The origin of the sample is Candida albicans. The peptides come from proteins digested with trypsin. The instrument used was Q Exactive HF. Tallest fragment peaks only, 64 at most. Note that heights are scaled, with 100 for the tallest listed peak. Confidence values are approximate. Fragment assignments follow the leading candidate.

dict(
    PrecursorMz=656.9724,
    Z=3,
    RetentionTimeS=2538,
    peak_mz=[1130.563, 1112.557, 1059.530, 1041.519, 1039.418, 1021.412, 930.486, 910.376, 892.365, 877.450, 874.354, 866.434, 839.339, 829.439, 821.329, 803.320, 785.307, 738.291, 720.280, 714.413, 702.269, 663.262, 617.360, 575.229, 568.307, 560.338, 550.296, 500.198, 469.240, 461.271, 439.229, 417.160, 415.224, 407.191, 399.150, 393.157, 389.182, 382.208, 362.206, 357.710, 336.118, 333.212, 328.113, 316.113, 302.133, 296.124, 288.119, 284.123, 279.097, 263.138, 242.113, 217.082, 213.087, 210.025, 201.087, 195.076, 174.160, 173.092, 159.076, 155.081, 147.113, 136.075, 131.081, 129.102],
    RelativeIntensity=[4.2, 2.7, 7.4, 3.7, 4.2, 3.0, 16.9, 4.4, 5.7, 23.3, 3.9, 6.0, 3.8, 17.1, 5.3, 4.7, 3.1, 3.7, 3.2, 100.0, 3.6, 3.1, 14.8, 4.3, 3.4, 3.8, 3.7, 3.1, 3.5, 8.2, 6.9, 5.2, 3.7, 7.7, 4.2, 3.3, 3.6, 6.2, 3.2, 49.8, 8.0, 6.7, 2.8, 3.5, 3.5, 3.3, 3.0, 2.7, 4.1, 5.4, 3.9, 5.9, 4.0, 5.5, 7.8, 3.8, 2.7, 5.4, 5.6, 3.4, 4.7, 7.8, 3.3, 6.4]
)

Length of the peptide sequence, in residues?
Length: 19 residues.

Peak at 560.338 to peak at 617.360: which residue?
The step is 57.022; glycine (G) has residue mass 57.021 and matches it.

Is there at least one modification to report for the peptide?
Modifications to report: none.

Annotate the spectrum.
147.113 y1, 333.212 y3, 461.271 y4, 560.338 y5, 617.360 y6, 714.413 y7, 357.710 y7++, 829.439 y8, 415.224 y8++, 930.486 y9, 1059.530 y10, 1130.563 y11, 159.076 b2, 575.229 b6, 738.291 b7, 839.339 b8, 910.376 b9, 1039.418 b10, 129.102 y1-H2O, 1041.519 y10-H2O, 1112.557 y11-H2O, 242.113 b3-H2O, 720.280 b7-H2O, 821.329 b8-H2O, 892.365 b9-H2O, 1021.412 b10-H2O, 131.081 a2, 155.081 int. PG, 173.092 int. TA, 201.087 int. AE, 213.087 int. DP, 217.082 int. TD, 284.123 int. TAE-H2O, 288.119 int. TGE, 302.133 int. TAE, 316.113 int. GEE, 382.208 int. PGVQ, 417.160 int. TGEE, 469.240 int. PGVQS, 568.307 int. PGVQSV, 136.075 imm. Y

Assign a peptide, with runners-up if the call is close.
ASTGEEYTAETDPGVQSVK
P(correct): 0.99

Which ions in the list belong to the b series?
b2, b6, b7, b8, b9 and b10.